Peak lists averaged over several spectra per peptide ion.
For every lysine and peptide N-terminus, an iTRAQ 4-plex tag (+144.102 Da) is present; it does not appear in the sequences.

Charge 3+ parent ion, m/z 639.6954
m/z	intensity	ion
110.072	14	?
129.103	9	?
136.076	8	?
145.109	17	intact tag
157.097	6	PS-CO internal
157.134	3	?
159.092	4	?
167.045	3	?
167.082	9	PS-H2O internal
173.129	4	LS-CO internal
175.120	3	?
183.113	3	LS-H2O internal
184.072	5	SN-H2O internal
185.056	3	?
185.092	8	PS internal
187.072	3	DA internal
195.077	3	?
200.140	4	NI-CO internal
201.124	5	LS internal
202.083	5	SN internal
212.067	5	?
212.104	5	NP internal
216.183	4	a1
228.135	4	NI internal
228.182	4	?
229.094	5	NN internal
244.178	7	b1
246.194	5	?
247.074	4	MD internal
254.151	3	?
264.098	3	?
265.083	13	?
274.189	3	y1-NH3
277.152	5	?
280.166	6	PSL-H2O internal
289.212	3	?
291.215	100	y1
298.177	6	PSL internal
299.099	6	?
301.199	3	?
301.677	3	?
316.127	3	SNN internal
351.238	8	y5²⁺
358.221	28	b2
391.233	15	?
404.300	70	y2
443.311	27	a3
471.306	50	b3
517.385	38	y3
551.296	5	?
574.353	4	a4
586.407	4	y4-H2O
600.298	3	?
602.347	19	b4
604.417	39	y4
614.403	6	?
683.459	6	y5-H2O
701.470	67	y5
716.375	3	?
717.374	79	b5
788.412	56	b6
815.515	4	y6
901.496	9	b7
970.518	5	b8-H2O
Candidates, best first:
- VNIMDALSNNPSLIK - firm, 99%
Mods: only the fixed ones
Elemental formula: C78[13C]6H145N21[15N]2O25S

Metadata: The specimen is from Plasmodium falciparum. Precursor fragmentation: HCD.